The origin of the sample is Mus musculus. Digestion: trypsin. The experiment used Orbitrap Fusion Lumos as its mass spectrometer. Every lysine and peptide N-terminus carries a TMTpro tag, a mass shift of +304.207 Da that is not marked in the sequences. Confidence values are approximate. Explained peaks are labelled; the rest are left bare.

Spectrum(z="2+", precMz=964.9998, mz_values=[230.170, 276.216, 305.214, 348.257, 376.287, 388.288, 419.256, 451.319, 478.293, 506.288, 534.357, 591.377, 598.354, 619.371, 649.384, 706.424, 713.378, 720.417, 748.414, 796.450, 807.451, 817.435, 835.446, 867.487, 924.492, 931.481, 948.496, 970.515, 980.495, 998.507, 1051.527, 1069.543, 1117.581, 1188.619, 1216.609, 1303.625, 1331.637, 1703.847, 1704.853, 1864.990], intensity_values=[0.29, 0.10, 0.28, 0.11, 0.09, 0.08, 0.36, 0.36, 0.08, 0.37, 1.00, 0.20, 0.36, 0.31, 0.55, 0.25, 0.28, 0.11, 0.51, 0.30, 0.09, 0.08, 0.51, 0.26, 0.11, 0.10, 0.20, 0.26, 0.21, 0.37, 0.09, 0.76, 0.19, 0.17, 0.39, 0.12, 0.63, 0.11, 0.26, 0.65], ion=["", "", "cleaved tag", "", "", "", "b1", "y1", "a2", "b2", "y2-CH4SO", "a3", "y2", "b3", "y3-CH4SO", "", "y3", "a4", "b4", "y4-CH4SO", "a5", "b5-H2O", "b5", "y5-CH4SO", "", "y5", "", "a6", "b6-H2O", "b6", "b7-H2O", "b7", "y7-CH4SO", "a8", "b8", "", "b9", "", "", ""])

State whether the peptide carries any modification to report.
Yes; deamidation on N9 and oxidation on M10.

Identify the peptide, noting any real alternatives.
NSLESYAFN[+0.9840]M[+15.9949]K
Match probability: 0.99
Other possibilities: -

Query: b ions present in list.
b1, b2, b3, b4, b5, b6, b7, b8 and b9.

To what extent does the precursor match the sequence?
The calculated value is m/z 964.9996, and the resulting error is +0.2 ppm.

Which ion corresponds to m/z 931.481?
Assignment for m/z 931.481: y5, i.e. the last 5 residues (AFNMK), charge 1+.

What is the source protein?
Heat shock cognate 71 kDa protein (Hspa8, P63017), residues 540 to 550.